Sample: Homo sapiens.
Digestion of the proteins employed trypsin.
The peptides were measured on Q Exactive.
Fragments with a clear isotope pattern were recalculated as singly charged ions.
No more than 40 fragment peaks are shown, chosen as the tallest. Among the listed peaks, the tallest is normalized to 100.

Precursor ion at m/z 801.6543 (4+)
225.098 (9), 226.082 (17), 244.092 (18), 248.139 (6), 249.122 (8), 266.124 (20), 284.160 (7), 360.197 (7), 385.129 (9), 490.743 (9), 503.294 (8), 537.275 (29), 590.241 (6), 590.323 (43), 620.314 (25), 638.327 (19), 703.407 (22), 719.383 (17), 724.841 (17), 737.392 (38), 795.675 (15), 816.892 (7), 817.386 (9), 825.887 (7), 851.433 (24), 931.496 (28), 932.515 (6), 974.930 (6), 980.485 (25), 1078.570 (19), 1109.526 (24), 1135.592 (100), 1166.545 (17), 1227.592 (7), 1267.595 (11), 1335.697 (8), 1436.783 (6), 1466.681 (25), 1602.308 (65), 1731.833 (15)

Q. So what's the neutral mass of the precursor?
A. From (m/z − 1.00728) × 4 we get 3202.588 Da.

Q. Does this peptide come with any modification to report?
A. Modifications to report: none.

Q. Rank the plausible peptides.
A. HQGTITVNEEGTQATTVTTVGFMPLSTQVR
How sure: 99%
Also possible: nothing close

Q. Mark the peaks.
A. y10 at 1135.592; precursor++ at 1602.308; y5 at 590.323; b7 at 737.392; b5 at 537.275; y8 at 931.496; b6-H2O at 620.314; b9 at 980.485; b14 at 1466.681; b10 at 1109.526; b8 at 851.433; y6 at 703.407; b2 at 266.124; b6 at 638.327; y9 at 1078.570; internal-NE at 244.092; b14-H2O++ at 724.841; internal-NE-H2O at 226.082; b7-H2O at 719.383; b11 at 1166.545; b12 at 1267.595; b9++ at 490.743; y4 at 503.294; y12 at 1335.697; b16-H2O++ at 825.887; b7-H2O++ at 360.197; y13 at 1436.783

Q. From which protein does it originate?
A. Heparin cofactor 2 (SERPIND1, P05546), residues 439 to 468.

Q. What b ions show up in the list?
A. b2, b5, b6, b7, b8, b9, b10, b11, b12 and b14.